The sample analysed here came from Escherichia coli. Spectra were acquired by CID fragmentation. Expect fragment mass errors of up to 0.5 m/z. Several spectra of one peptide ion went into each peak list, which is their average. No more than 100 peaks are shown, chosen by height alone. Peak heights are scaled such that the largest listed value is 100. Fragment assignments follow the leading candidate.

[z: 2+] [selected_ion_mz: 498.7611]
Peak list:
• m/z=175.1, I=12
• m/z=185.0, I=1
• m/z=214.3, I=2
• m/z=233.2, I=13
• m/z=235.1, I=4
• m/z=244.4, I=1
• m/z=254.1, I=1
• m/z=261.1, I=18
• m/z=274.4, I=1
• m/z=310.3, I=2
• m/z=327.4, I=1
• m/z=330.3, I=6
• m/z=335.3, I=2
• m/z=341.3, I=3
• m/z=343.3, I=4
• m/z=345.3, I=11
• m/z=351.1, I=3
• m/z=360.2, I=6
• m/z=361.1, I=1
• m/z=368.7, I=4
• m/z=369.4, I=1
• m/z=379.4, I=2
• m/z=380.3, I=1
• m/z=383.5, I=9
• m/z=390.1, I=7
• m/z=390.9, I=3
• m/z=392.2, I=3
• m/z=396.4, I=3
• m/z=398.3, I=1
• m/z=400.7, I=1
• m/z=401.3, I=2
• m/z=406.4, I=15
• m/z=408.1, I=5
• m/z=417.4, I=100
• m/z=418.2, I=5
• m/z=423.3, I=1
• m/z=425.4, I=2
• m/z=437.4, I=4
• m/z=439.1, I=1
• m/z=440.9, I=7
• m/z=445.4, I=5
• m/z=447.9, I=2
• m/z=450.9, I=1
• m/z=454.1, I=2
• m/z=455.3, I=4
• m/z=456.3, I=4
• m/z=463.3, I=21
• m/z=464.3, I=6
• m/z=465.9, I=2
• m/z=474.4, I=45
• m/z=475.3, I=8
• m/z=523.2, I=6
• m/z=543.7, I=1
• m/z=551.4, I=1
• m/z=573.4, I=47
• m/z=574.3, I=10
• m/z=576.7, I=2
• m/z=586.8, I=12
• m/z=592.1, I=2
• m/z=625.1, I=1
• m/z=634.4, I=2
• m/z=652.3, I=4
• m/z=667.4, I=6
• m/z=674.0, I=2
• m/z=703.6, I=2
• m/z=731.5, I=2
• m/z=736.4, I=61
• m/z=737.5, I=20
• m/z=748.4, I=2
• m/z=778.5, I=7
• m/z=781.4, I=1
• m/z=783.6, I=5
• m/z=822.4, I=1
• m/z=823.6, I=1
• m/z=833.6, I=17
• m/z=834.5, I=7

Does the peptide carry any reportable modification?
No, nothing to report.

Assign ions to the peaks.
175.1 [y1 +R] | 345.3 [y3 +GL] | 474.4 [y4 +E] | 573.4 [y5 +V] | 736.4 [y6 +Y] | 833.6 [y7 +P] | 417.4 [y7^2] | 261.1 [b2 +YP] | 523.2 [b4 +YV] | 652.3 [b5 +E] | 456.3 [y4-H2O] | 406.4 [b3-H2O] | 634.4 [b5-H2O] | 233.2 [a2] | 475.3 [y4 M+1] | 574.3 [y5 M+1] | 737.5 [y6 M+1] | 834.5 [y7 M+1]

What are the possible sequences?
YPYVEGLR, probability 99%

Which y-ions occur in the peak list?
y1, y3, y4, y5, y6 and y7.

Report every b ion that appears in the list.
b2, b4 and b5.

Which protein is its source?
Protein-methionine-sulfoxide reductase catalytic subunit MsrP (msrP, P76342), residues 202 to 209.